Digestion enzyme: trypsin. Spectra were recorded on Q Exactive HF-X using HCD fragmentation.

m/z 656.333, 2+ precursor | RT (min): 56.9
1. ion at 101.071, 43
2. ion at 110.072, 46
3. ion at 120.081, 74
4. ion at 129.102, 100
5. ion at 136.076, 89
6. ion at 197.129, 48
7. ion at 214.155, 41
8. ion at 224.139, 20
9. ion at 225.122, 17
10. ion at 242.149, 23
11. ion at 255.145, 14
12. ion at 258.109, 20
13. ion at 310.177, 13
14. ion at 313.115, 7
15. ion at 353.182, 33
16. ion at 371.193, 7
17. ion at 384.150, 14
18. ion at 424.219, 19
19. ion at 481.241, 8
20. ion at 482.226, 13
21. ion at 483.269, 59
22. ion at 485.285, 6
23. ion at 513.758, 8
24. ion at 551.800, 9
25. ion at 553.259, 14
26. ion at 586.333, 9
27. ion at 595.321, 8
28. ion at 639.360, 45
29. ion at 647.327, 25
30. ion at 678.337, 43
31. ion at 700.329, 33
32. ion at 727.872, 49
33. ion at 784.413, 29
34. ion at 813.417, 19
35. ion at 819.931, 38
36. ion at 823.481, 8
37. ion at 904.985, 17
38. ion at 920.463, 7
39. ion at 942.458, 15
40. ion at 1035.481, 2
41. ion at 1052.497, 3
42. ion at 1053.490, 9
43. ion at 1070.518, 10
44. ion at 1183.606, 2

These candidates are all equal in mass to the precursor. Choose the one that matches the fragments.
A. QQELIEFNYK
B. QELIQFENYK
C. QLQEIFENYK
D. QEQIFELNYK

Which one? C, QLQEIFENYK. Matched b and y ions stand at 5 for A, 7 for B, 9 for C and 5 for D.

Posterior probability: 99%
Peaks accounted for: 101.071 [a1], 120.081 [F immonium], 129.102 [y1-H2O], 136.076 [Y immonium], 214.155 [a2], 224.139 [b2-H2O], 225.122 [b2-NH3], 242.149 [b2], 258.109 [int(QE)], 310.177 [y2], 353.182 [b3-NH3], 371.193 [int(LQE)], 424.219 [y3], 481.241 [b4-H2O], 482.226 [b4-NH3], 553.259 [y4], 647.327 [p-H2O++], 700.329 [y5], 813.417 [y6], 942.458 [y7], 1052.497 [y8-H2O], 1053.490 [y8-NH3], 1070.518 [y8], 1183.606 [y9]